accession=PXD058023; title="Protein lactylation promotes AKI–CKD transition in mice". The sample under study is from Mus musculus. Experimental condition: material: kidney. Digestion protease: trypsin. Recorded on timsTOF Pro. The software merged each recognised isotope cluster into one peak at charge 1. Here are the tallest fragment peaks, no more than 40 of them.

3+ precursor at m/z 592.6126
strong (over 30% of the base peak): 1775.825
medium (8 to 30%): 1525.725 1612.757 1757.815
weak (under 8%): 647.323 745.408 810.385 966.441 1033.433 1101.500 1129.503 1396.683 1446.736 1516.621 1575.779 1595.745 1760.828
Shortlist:
- YSEKEDK(hib)YEEEIK, 70%
- YSEK(hib)EDKYEEEIK, 20%
Too few site-determining ions to place the modification firmly.
Protein match: Tropomyosin alpha-4 chain (Tpm4, Q6IRU2)
Location: 178-190
Organism: Mus musculus
Neutral mass: 1774.816 Da
Peak identities under the best match: 647.323 (y5), 810.385 (y6), 966.441 (b7), 1129.503 (b8), 1396.683 (y10), 1516.621 (b11), 1525.725 (y11), 1612.757 (y12), 1775.825 (precursor)